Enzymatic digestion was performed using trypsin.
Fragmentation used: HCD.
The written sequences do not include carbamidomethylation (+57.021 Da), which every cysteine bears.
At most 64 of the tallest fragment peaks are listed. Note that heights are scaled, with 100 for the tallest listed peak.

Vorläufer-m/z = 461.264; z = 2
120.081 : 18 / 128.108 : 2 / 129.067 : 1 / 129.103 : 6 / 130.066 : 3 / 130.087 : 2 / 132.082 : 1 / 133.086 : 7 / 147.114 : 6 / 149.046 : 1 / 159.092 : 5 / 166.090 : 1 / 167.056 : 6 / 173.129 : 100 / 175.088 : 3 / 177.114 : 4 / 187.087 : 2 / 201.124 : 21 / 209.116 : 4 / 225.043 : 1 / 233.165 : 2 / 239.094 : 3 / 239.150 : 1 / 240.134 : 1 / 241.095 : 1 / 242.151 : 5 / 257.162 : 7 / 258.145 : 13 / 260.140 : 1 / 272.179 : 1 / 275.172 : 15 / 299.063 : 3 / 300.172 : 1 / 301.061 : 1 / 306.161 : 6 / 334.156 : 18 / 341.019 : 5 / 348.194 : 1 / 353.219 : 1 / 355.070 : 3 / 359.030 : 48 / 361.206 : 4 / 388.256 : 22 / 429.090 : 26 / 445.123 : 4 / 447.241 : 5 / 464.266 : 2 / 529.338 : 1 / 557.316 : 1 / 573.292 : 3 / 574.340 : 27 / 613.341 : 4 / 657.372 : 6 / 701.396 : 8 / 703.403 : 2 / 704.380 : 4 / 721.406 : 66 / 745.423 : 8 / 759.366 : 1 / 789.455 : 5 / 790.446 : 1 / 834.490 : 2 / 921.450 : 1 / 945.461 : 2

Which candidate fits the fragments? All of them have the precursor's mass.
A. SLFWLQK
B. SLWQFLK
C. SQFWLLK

Choose A, SLFWLQK.

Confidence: 0.99
Ions assigned: immonium F at 120.081, y1-H2O at 129.103, y1-NH3 at 130.087, y1 at 147.114, immonium W at 159.092, a2 at 173.129, b2 at 201.124, int. LQ at 242.151, y2-H2O at 257.162, y2-NH3 at 258.145, int. WL-CO at 272.179, y2 at 275.172, int. WL at 300.172, int. FW-CO at 306.161, int. FW at 334.156, b3 at 348.194, y5 2+ at 361.206, y3 at 388.256, int. LFW at 447.241, y4-NH3 at 557.316, y4 at 574.340, y5-NH3 at 704.380, y5 at 721.406, y6 at 834.490